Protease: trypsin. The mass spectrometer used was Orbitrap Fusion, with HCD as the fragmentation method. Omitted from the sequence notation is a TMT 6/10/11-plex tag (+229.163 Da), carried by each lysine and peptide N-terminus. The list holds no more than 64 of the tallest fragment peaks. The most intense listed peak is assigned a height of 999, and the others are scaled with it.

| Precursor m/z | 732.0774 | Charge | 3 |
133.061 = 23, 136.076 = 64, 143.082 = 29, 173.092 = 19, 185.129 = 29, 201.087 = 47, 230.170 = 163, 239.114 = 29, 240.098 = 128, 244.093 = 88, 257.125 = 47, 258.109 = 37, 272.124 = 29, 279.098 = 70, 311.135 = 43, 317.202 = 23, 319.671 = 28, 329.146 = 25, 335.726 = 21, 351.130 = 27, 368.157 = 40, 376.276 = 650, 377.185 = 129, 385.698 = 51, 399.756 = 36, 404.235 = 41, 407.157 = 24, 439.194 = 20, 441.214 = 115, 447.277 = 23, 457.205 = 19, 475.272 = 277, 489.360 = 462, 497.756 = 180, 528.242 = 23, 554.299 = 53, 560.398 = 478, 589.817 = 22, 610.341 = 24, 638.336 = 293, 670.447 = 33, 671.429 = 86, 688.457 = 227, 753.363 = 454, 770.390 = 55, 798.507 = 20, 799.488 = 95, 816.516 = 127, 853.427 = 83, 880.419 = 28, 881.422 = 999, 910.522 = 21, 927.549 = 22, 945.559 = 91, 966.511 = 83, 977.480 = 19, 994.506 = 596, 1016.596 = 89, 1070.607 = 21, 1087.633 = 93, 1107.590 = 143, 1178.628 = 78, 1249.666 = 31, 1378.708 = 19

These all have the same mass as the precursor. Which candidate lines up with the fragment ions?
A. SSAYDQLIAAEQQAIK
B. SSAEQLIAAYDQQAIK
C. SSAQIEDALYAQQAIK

Answer: A (SSAYDQLIAAEQQAIK).

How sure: 99%
Explained peaks: 376.276 is y1, 489.360 is y2, 560.398 is y3, 688.457 is y4, 816.516 is y5, 945.559 is y6, 1016.596 is y7, 1087.633 is y8, 317.202 is b1, 404.235 is b2, 475.272 is b3, 638.336 is b4, 753.363 is b5, 881.422 is b6, 994.506 is b7, 1107.590 is b8, 1178.628 is b9, 1249.666 is b10, 1378.708 is b11, 670.447 is y4-H2O, 671.429 is y4-NH3, 799.488 is y5-NH3, 927.549 is y6-H2O, 1070.607 is y8-NH3, 977.480 is b7-NH3, 447.277 is a3, 610.341 is a4, 853.427 is a6, 966.511 is a7, 143.082 is int AA, 173.092 is int AE-CO, 185.129 is int IA, 201.087 is int AE, 240.098 is int EQ-H2O, 244.093 is int DQ, 257.125 is int QQ, 258.109 is int EQ, 272.124 is int AAE, 279.098 is int YD, 311.135 is int AEQ-H2O, 329.146 is int AEQ, 407.157 is int YDQ, 457.205 is int AEQQ, 136.076 is Y immonium, 230.170 is whole tag